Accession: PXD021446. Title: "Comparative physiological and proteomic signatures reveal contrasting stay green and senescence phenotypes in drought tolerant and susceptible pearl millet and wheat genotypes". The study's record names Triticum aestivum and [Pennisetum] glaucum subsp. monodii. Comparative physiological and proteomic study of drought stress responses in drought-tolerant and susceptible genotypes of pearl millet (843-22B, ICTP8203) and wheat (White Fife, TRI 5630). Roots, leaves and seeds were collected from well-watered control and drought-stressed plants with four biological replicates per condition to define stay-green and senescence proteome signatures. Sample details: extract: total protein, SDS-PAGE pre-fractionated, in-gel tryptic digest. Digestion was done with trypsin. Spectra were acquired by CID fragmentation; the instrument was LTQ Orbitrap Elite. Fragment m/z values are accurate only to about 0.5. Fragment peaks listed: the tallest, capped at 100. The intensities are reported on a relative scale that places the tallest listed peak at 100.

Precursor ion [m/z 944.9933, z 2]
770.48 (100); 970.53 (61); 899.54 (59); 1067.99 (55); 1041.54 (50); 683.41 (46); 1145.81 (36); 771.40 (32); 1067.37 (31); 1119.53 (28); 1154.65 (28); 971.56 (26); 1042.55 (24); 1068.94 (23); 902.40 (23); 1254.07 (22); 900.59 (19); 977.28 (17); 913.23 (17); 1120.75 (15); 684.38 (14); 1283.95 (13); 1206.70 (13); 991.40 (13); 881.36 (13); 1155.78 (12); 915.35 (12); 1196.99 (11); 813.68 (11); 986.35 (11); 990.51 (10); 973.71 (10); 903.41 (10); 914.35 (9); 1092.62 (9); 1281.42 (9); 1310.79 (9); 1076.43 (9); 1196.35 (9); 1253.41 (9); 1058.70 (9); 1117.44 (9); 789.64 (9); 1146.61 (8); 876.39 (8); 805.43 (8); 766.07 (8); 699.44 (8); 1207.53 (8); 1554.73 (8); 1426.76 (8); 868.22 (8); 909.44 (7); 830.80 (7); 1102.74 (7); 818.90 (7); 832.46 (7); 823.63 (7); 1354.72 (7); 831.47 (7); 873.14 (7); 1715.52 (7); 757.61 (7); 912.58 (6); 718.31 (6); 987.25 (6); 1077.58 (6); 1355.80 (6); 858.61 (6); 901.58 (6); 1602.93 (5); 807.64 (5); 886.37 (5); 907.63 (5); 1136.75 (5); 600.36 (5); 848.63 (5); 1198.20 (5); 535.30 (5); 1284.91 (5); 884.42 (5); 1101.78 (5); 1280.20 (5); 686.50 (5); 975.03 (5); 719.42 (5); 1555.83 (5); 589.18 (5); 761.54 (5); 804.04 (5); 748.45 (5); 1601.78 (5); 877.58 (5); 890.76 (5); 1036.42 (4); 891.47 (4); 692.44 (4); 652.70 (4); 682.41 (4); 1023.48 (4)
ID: YK(+43.01)EAAELAAESPQGLLR
Posterior probability: 85%
Not ruled out: another sequence or form [15%]
Modified residues: carbamylation on K2
Explained intensity: 49%
Bonds covered: 9 of 16
Neutral mass: 1887.972 Da
Stretches of unproven order: Y1-K2, E3-A4, A5-E6, P12-L15, L16-R17
Identified fragments:
- 683.41: y6
- 770.48: y7 +S
- 899.54: y8 +E
- 970.53: y9 +A
- 1041.54: y10 +A
- 1154.65: y11 +L
- 1354.72: y13 +AE
- 1554.73: y15 +EA
- 535.30: b4
- 990.51: b9
- 1119.53: b10 +E
- 1206.70: b11 +S
- 1601.78: b15
- 1023.48: y10-H2O
- 589.18: b5-NH3
- 718.31: b6-NH3
- 831.47: b7-NH3
- 902.40: b8-NH3
- 891.47: a8
- 684.38: y6 isotope
- 771.40: y7 isotope
- 900.59: y8 isotope
- 903.41: b8-NH3 isotope
- 971.56: y9 isotope
- 1042.55: y10 isotope
- 1155.78: y11 isotope
- 1207.53: b11 isotope
- 1355.80: y13 isotope
- 1555.83: y15 isotope
- 1602.93: b15 isotope